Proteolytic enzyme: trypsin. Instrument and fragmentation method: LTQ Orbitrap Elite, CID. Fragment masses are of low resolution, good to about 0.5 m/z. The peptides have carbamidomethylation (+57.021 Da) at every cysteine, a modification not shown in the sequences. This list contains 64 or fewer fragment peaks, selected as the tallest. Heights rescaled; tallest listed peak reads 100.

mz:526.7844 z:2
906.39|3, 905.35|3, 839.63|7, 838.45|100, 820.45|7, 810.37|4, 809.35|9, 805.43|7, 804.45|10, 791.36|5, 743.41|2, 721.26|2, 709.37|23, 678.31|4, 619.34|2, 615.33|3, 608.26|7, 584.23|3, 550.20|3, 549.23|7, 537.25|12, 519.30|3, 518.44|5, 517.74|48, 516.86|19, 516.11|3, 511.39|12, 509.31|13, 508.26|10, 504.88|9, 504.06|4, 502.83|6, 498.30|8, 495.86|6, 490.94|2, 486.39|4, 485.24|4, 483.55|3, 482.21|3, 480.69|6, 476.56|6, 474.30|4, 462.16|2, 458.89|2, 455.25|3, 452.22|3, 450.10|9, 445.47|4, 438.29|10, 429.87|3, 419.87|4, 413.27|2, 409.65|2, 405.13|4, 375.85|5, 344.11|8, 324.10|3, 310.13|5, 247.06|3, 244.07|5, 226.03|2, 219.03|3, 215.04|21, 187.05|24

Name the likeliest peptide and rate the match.
* TIETAVQYK: 0.99

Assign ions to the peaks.
310.13 = y2 | 438.29 = y3 | 537.25 = y4 | 608.26 = y5 | 709.37 = y6 | 838.45 = y7 | 215.04 = b2 | 344.11 = b3 | 615.33 = b6 | 743.41 = b7 | 906.39 = b8 | 820.45 = y7-H2O | 498.30 = b5-H2O | 187.05 = a2 | 517.74 = parent-H2O++ | 839.63 = y7 13C

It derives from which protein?
Thiol-disulfide isomerase/thioredoxin (HNR31_000601, A0A7W0BZ86), residues 3 to 11.